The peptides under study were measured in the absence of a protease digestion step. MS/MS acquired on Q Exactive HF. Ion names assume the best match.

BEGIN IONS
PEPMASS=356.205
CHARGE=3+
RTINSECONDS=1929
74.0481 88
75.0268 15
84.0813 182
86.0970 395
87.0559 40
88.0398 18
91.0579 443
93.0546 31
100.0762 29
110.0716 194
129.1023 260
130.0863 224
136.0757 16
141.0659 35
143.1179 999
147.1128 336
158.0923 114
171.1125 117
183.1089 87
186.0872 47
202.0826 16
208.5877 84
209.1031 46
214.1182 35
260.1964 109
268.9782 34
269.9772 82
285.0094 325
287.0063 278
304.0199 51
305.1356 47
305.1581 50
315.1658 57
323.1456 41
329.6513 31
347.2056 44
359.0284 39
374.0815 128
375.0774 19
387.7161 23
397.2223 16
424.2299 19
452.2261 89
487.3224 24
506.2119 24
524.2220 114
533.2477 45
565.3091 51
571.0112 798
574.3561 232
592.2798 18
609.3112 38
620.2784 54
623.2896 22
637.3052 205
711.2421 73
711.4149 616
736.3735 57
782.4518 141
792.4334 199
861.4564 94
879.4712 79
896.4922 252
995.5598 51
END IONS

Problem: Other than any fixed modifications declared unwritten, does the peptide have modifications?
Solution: Nope.

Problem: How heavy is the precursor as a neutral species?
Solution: Computed: 1065.593 Da. Method: (m/z − 1.00728) × 3.

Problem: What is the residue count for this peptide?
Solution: 10 residues.

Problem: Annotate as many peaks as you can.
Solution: y1+ at 147.11, y2+ at 260.20, y4+ at 487.32, y5+ at 574.36, y6+ at 711.41, y7+ at 782.45, y8+ at 896.49, y9+ at 995.56, b2+ at 171.11, y1-H2O+ at 129.10, y1-NH3+ at 130.09, y6-H2O++ at 347.21, y8-NH3+ at 879.47, a2+ at 143.12, internal-NA-CO at 158.09, internal-NA at 186.09, internal-SN at 202.08, internal-AH at 209.10, internal-VN at 214.12, internal-SNI at 315.17, internal-NAH at 323.15, internal-HSNI at 452.23, immonium K-NH3 at 84.08, immonium L/I at 86.10, immonium N at 87.06, immonium H at 110.07

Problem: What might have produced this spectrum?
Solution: AVNAHSNILK (0.99)

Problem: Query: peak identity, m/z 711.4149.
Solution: Ion y6+ is the peak at m/z 711.4149: the last 6 residues (HSNILK), charge 1+.

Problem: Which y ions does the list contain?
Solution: y1, y2, y4, y5, y6, y7, y8 and y9.